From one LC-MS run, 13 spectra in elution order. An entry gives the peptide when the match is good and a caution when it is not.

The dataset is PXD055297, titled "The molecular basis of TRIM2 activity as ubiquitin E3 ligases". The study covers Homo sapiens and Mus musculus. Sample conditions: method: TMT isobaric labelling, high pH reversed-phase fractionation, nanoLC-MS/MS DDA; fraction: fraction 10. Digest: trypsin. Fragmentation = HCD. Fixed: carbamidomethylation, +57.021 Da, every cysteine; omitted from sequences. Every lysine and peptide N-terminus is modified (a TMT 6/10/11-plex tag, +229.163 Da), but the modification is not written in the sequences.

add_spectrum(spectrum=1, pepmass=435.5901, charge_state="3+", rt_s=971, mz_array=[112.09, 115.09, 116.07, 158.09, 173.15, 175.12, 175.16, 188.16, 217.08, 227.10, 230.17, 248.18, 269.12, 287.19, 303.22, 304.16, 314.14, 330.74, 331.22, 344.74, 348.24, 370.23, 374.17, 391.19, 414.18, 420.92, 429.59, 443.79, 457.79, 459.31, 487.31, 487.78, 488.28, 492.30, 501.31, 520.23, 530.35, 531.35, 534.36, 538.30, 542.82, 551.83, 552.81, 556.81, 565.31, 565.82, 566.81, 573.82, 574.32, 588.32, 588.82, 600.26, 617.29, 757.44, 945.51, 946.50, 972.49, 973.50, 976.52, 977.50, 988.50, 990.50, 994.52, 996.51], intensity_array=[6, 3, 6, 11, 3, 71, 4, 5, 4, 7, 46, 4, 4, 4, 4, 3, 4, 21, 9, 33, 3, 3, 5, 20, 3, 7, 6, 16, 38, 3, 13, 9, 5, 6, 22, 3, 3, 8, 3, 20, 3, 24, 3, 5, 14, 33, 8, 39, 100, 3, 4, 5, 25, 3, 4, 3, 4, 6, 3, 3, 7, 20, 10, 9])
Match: TKPESER - 0.99
Assigned peaks: R-NH3 immonium (112.09), y1-NH3 (158.09), y1 (175.12), tag ion (230.17), a1 (303.22), y2 (304.16), internal PES (314.14), b1 (331.22), b2 2+ (344.74), y3-NH3 (374.17), y3 (391.19), precursor-H2O 3+ (429.59), b4 2+ (457.79), b5-H2O 2+ (492.30), b5 2+ (501.31), y4 (520.23), y5-NH3 (600.26), y5 (617.29)

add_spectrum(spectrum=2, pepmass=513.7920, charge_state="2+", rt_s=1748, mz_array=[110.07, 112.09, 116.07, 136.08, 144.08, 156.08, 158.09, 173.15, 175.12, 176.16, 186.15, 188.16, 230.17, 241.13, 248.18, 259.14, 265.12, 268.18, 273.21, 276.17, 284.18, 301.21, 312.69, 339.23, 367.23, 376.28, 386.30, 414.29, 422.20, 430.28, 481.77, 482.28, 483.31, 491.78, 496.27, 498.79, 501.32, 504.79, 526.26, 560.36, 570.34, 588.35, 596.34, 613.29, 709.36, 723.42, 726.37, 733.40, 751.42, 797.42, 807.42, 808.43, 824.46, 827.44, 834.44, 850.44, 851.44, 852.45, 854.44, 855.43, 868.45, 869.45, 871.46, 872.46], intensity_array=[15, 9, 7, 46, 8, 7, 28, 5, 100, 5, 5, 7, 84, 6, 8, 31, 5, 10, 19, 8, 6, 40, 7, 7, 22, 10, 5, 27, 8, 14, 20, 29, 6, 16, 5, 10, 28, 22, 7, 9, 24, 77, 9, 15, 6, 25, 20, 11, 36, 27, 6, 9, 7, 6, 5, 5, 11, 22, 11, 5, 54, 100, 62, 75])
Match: ALSSYTR - 0.99
Assigned peaks: R-NH3 immonium (112.09), Y immonium (136.08), y1-NH3 (158.09), y1 (175.12), tag ion (230.17), y2-NH3 (259.14), internal YT (265.12), a1 (273.21), y2 (276.17), b1 (301.21), a2 (386.30), b2 (414.29), y3-NH3 (422.20), b3-H2O (483.31), b3 (501.32), precursor-H2O 2+ (504.79), y4 (526.26), a4 (560.36), b4-H2O (570.34), b4 (588.35), y5 (613.29), a5 (723.42), y6 (726.37), b5-H2O (733.40), b5 (751.42)

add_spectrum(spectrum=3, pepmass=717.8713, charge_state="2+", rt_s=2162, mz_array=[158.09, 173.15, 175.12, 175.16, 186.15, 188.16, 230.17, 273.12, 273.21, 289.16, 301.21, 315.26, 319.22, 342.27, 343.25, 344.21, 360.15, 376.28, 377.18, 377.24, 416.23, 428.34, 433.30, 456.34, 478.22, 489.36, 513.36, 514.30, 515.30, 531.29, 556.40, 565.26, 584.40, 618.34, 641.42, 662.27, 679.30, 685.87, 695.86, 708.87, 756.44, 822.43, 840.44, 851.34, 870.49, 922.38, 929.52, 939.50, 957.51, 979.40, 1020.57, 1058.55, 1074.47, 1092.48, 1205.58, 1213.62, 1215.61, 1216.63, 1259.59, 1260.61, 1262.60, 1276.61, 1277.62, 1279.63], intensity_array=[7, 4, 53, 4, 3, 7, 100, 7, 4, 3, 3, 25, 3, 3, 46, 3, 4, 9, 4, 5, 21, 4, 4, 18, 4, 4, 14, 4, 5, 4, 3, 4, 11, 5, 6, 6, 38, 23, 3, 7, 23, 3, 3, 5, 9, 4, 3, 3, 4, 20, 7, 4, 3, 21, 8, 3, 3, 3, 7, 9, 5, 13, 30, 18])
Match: LLGAGDNSTSDR - 0.99
Assigned peaks: y1-NH3 (158.09), y1 (175.12), tag ion (230.17), y2-NH3 (273.12), a1 (315.26), b1 (343.25), y3-NH3 (360.15), y3 (377.18), a2 (428.34), b2 (456.34), y4 (478.22), b3 (513.36), a4 (556.40), y5 (565.26), b4 (584.40), b5 (641.42), y6-NH3 (662.27), y6 (679.30), precursor-H2O 2+ (708.87), b6 (756.44), y8 (851.34), b7 (870.49), y9 (922.38), a8 (929.52), b8-H2O (939.50), b8 (957.51), y10 (979.40), y11-H2O (1074.47), y11 (1092.48)

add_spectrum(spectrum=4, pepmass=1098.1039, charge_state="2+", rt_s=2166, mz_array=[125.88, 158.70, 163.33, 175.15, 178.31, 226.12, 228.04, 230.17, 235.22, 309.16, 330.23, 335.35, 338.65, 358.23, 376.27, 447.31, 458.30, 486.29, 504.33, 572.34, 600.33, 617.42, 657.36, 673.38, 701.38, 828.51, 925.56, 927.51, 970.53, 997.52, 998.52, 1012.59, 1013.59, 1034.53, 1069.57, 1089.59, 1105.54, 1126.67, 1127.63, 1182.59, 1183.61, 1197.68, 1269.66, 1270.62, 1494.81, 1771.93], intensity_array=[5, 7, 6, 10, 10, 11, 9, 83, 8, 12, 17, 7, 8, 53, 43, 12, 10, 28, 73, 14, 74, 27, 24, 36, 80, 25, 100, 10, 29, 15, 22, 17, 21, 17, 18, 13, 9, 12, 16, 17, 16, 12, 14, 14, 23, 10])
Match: QQNTPQAANSPPNIGAK picked at isotope +1 - 0.98
Assigned peaks: internal PQ (226.12), tag ion (230.17), internal PPN (309.16), a1 (330.23), b1 (358.23), y1 (376.27), y2 (447.31), a2 (458.30), b2 (486.29), y3 (504.33), a3 (572.34), b3 (600.33), y4 (617.42), a4 (673.38), b4 (701.38), y6 (828.51), y7 (925.56), b7 (997.52), b7 M+1 (998.52), y8 (1012.59), y8 M+1 (1013.59), b9 (1182.59), y10 (1197.68)

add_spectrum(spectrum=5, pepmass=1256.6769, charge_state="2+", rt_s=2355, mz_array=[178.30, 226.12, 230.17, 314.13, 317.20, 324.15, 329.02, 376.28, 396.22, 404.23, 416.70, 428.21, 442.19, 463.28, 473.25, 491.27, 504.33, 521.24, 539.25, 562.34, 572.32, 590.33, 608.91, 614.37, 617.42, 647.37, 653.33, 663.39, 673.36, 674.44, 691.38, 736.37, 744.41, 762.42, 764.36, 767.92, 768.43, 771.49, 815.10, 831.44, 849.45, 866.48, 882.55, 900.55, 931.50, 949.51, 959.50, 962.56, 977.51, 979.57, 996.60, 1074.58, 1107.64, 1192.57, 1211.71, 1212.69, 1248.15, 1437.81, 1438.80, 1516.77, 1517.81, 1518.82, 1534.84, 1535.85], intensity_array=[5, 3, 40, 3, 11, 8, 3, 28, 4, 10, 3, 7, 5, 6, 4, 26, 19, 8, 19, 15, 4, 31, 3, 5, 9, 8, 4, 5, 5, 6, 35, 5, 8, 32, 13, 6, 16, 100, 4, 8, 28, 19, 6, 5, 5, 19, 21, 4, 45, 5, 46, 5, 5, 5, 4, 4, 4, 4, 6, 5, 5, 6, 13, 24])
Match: SSSVTASQPPESQPQPGLQK picked at isotope +1 - 0.99
Assigned peaks: internal QP (226.12), tag ion (230.17), internal PES (314.13), b1 (317.20), internal PPE (324.15), y1 (376.28), internal QPGL (396.22), b2 (404.23), internal PESQ (442.19), a3 (463.28), b3-H2O (473.25), b3 (491.27), y2 (504.33), internal PPESQ (539.25), a4 (562.34), b4 (590.33), y3 (617.42), a5 (663.39), y4 (674.44), b5 (691.38), b6-H2O (744.41), b6 (762.42), y12 2+ (767.92), y12 2+ M+1 (768.43), y5 (771.49), b7-H2O (831.44), b7 (849.45), a8 (949.51), b8-H2O (959.50), b8 (977.51), y7-NH3 (979.57), y7 (996.60), y8-NH3 (1107.64), y12-NH3 (1517.81), y12-NH3 M+1 (1518.82), y12 (1534.84), y12 M+1 (1535.85)

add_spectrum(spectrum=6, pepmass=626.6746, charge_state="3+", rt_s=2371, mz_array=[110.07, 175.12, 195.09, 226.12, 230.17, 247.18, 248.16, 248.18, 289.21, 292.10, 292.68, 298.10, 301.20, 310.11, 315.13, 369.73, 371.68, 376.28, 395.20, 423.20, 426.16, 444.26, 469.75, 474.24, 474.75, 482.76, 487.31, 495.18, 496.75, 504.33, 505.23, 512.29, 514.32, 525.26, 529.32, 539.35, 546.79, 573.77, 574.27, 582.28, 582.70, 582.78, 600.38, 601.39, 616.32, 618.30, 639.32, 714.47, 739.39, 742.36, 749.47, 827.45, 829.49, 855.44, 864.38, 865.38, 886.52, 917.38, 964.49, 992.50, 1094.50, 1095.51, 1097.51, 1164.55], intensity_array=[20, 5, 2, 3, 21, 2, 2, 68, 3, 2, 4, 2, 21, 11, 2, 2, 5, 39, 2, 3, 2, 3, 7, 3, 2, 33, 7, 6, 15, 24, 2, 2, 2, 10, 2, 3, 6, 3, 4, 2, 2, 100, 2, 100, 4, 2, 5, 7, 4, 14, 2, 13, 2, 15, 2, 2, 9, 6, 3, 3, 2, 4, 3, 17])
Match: Q[-17.0265]DAQSLHGDIPQK - 0.35; alternatively QDAQ[-17.0265]SLHGDIPQK - 0.35
The peaks do not settle the modification site.
Assigned peaks under the best match: H immonium (110.07), internal HG (195.09), internal PQ (226.12), tag ion (230.17), y3-NH3 2+ (292.68), y3 2+ (301.20), internal HGD (310.11), internal DAQ (315.13), y1 (376.28), internal SLHG (395.20), internal LHGD (423.20), y2-NH3 (487.31), b7 2+ (496.75), y2 (504.33), y7 2+ (512.29), b8 2+ (525.26), b9-H2O 2+ (573.77), b9-NH3 2+ (574.27), b9 2+ (582.78), y3 (601.39), b10 2+ (639.32), y4 (714.47), b5 (742.36), a6 (827.45), b6 (855.44), y6 (886.52), b7 (992.50), b9 (1164.55)

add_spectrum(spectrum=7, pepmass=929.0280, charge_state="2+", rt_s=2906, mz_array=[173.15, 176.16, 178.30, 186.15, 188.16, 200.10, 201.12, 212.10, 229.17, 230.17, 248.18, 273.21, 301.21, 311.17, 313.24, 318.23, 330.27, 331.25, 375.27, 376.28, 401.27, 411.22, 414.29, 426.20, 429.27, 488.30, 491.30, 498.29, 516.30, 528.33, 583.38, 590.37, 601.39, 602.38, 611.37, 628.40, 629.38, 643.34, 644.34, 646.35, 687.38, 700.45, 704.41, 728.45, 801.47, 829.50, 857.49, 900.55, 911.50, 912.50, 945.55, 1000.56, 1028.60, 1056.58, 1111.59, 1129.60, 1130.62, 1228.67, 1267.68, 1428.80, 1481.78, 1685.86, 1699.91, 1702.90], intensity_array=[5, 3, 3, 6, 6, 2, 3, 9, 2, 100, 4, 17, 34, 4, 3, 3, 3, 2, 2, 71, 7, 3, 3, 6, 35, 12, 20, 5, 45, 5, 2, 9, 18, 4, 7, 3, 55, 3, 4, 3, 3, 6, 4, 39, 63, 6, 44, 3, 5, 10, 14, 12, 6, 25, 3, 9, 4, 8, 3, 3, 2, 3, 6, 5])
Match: AQSLVEAQPNVDK - 0.99
Assigned peaks: internal AQ (200.10), internal SL (201.12), internal PN (212.10), tag ion (230.17), a1 (273.21), b1 (301.21), internal PNV (311.17), y1 (376.28), a2 (401.27), internal EAQP (426.20), b2 (429.27), a3 (488.30), y2 (491.30), b3-H2O (498.29), b3 (516.30), y3 (590.37), a4 (601.39), b4-H2O (611.37), b4 (629.38), y4-NH3 (687.38), a5 (700.45), y4 (704.41), b5 (728.45), y5 (801.47), a6 (829.50), b6 (857.49), b7-NH3 (911.50), y6-NH3 (912.50), y7 (1000.56), a8 (1028.60), b8 (1056.58), y8-H2O (1111.59), y8 (1129.60), y9 (1228.67), b10 (1267.68), y11 (1428.80), b12 (1481.78)

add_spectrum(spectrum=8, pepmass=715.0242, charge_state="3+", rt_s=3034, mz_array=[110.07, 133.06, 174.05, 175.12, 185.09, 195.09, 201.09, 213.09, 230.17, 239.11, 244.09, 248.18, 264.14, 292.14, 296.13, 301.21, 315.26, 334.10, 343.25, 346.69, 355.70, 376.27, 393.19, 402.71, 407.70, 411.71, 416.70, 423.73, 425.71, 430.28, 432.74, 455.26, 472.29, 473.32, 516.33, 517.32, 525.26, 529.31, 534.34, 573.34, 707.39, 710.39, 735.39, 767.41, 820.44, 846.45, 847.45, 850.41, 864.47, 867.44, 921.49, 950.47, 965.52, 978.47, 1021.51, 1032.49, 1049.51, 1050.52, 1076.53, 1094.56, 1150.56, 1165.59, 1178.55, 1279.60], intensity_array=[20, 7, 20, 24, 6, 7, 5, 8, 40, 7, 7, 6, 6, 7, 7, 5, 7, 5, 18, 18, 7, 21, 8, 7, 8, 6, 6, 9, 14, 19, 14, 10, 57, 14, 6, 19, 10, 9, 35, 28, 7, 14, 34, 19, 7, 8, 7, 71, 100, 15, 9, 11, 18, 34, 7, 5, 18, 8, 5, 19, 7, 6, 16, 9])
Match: LSSW[+31.9898]DQAETPGHTPSLR - 0.90
Assigned peaks: H immonium (110.07), y1 (175.12), internal PS (185.09), internal GH (195.09), internal AE (201.09), tag ion (230.17), internal HT (239.11), internal DQ (244.09), internal PGH (292.14), internal GHT (296.13), a1 (315.26), internal W[+31.9898]D (334.10), b1 (343.25), y6-H2O 2+ (346.69), y6 2+ (355.70), internal TPGH (393.19), y8-H2O 2+ (423.73), b2 (430.28), y8 2+ (432.74), y4-NH3 (455.26), y4 (472.29), b3 (517.32), y5 (573.34), a4 (707.39), y6 (710.39), b4 (735.39), y7 (767.41), y8-H2O (846.45), y8-NH3 (847.45), b5 (850.41), y8 (864.47), y9 (965.52), b6 (978.47), a7 (1021.51), b7-NH3 (1032.49), b7 (1049.51), y10 (1094.56), a8 (1150.56), y11 (1165.59), b8 (1178.55), b9 (1279.60)

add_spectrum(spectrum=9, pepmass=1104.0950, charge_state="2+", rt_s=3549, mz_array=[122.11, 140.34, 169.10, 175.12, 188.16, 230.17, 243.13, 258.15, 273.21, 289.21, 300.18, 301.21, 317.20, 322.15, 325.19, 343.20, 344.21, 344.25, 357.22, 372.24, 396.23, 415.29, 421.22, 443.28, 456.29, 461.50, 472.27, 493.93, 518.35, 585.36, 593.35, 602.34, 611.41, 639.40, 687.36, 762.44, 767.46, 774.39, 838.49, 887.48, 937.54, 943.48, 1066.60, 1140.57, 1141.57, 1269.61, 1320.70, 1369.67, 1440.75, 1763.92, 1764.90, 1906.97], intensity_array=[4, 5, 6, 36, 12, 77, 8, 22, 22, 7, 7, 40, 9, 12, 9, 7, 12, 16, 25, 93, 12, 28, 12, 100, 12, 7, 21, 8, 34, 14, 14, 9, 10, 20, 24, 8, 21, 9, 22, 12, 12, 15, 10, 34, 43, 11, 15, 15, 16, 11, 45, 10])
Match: AAAPVQAVEPTPASPWTQR picked at isotope +1 - 0.99
Assigned peaks: internal AP (169.10), y1 (175.12), tag ion (230.17), a1 (273.21), b1 (301.21), internal PVQ (325.19), a2 (344.25), b2 (372.24), internal APVQ (396.23), a3 (415.29), b3 (443.28), b5 (639.40), y5 (687.36), b6 (767.46), y6 (774.39), b7 (838.49), b9 (1066.60), y10 (1140.57), y10 M+1 (1141.57), y11 (1269.61), y16 (1763.92)

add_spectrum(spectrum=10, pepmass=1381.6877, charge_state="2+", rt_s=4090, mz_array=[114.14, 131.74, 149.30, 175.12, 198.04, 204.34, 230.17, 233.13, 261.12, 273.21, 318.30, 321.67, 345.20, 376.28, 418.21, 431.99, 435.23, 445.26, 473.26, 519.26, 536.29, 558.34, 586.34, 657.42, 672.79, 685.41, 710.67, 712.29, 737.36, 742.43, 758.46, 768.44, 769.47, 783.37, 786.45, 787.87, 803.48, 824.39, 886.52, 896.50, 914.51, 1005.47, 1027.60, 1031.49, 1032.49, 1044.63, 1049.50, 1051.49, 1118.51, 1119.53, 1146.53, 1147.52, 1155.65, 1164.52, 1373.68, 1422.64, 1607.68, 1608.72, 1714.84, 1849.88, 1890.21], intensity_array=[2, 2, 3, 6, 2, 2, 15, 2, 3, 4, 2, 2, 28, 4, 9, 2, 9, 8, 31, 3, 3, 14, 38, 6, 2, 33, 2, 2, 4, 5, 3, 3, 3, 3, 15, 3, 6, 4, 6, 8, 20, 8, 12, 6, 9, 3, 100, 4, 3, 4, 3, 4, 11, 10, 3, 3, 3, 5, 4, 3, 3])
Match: DQLVTQLQWQEN[+0.9840]GPASSNTPYR - 0.90
Assigned peaks: y1 (175.12), tag ion (230.17), internal PY-CO (233.13), internal PY (261.12), b1 (345.20), y3-NH3 (418.21), y3 (435.23), a2 (445.26), b2 (473.26), y4-NH3 (519.26), y4 (536.29), a3 (558.34), b3 (586.34), a4 (657.42), b4 (685.41), y6 (737.36), a5 (758.46), b5-H2O (768.44), b5 (786.45), y7 (824.39), a6 (886.52), b6-H2O (896.50), b6 (914.51), b7 (1027.60), y10-H2O (1031.49), y10 (1049.50), b8 (1155.65), y11 (1164.52)

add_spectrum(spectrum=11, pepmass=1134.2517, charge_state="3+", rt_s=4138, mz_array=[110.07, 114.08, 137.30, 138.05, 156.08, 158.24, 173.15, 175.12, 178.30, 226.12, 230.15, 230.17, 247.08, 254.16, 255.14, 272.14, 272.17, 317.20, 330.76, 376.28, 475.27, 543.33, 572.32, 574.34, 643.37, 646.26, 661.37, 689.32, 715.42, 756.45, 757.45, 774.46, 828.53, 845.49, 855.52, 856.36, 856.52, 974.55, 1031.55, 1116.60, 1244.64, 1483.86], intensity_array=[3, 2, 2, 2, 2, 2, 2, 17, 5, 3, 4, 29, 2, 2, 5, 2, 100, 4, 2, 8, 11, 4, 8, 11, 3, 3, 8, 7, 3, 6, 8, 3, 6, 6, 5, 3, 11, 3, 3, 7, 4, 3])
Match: SSAVSLAENGVMAEEKPVPQLN[+0.9840]GSTGDPR picked at isotope +1 - 0.80
Assigned peaks: y1 (175.12), internal PQ (226.12), tag ion (230.17), y2-H2O (254.16), y2-NH3 (255.14), y2 (272.17), b1 (317.20), b3 (475.27), b4 (574.34), b5 (661.37), y7 (689.32), b6-H2O (756.45), b6-H2O M+1 (757.45), b6 (774.46), b7 (845.49), b8 (974.55), b16 2+ (1031.55)

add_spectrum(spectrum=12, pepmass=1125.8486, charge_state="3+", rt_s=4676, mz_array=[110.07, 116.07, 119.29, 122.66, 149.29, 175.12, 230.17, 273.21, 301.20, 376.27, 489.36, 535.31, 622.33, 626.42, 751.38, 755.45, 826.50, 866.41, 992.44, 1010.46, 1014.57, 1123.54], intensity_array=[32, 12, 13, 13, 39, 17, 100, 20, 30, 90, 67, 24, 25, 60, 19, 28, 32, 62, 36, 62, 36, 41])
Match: ASFSEDGSLMDGGMDLNM[+15.9949]EQGMAEHLK picked at isotope +1 - 0.40; alternatively ASFSEDGSLMDGGM[+15.9949]DLNMEQGMAEHLK picked at isotope +1 - 0.35; alternatively ASFSEDGSLM[+15.9949]DGGMDLNMEQGMAEHLK picked at isotope +1 - 0.10
The peaks do not settle the modification site.
Assigned peaks under the best match: H immonium (110.07), tag ion (230.17), a1 (273.21), b1 (301.20), y1 (376.27), y2 (489.36), b3 (535.31), b4 (622.33), y3 (626.42), b5 (751.38), y4 (755.45), y5 (826.50), b6 (866.41), b8-H2O (992.44), b8 (1010.46), y7 (1014.57), b9 (1123.54)

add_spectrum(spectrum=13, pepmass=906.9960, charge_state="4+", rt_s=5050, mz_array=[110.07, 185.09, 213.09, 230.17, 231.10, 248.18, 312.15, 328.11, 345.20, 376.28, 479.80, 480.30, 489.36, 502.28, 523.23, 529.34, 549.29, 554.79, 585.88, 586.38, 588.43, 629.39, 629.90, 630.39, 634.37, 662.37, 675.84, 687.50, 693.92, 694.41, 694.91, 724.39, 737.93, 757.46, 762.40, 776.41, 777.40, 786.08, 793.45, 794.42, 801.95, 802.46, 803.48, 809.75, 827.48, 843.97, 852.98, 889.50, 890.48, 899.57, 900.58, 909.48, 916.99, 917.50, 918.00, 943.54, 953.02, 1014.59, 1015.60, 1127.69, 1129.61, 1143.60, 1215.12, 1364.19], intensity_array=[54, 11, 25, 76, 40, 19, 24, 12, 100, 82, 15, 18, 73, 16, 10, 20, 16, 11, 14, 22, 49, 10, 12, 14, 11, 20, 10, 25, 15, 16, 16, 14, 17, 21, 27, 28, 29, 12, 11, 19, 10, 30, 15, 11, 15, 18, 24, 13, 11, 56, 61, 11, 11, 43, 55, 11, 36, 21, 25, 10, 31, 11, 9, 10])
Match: IKEEVLSESETEAHQDAAALDPDVVIK picked at isotope +1 - 0.98
Assigned peaks: H immonium (110.07), tag ion (230.17), internal PDV (312.15), internal DPD (328.11), y1 (376.28), b4 2+ (479.80), b4 2+ M+1 (480.30), y2 (489.36), b5 2+ (529.34), b6 2+ (585.88), b6 2+ M+1 (586.38), y3 (588.43), b7 2+ (629.39), b7 2+ M+1 (629.90), b7 2+ M+2 (630.39), y4 (687.50), b8 2+ (693.92), b10-NH3 2+ (793.45), b10 2+ (801.95), b10 2+ M+1 (802.46), b11-NH3 2+ (843.97), y6 (899.57), y6 M+1 (900.58), b12 2+ (916.99), b12 2+ M+1 (917.50), b12 2+ M+2 (918.00), y7 (1014.59), y7 M+1 (1015.60), y8 (1127.69)